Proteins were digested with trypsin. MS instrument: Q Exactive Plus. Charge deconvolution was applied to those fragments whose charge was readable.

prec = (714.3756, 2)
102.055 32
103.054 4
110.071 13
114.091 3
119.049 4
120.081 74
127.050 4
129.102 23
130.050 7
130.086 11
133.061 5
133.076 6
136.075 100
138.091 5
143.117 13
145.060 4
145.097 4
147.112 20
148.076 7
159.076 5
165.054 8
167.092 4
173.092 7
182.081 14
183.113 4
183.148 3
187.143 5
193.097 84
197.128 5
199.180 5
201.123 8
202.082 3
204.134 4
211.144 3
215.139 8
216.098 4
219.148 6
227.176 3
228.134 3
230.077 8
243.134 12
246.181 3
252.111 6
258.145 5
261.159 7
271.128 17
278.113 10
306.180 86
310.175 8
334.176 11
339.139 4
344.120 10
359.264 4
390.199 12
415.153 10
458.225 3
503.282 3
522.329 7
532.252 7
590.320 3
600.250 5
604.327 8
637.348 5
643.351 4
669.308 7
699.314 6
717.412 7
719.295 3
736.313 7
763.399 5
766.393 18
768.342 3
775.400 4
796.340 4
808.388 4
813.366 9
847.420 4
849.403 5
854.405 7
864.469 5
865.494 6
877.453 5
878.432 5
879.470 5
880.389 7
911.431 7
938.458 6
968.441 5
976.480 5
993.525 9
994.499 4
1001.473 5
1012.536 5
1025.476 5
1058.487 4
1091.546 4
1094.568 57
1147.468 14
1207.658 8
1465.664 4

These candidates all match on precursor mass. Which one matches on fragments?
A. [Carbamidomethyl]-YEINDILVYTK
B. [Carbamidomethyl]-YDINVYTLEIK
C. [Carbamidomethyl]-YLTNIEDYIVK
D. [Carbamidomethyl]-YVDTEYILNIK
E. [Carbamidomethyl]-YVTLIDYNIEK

Candidate C: [Carbamidomethyl]-YLTNIEDYIVK. Matches (b and y ions) = 3 for A, 4 for B, 12 for C, 3 for D and 4 for E.

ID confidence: fairly high, 85%
Labelled peaks: 136.075 -> immonium Y | 306.180 -> a_2 | 193.097 -> a_1 | 1094.568 -> y_9 | 102.055 -> immonium E | 129.102 -> y_1-H2O | 147.112 -> y_1 | 766.393 -> y_6 | 243.134 -> int(IE) | 130.086 -> y_1-NH3 | 334.176 -> b_2 | 993.525 -> y_8 | 310.175 -> y_5-H2O++ | 215.139 -> int(LT) | 604.327 -> y_10++ | 1207.658 -> y_10 | 522.329 -> y_4 | 637.348 -> y_5 | 879.470 -> y_7 | 187.143 -> int(LT-CO) | 197.128 -> int(LT-H2O) | 216.098 -> int(TN) | 359.264 -> y_3 | 228.134 -> int(NI) | 458.225 -> int(TNIE) | 246.181 -> y_2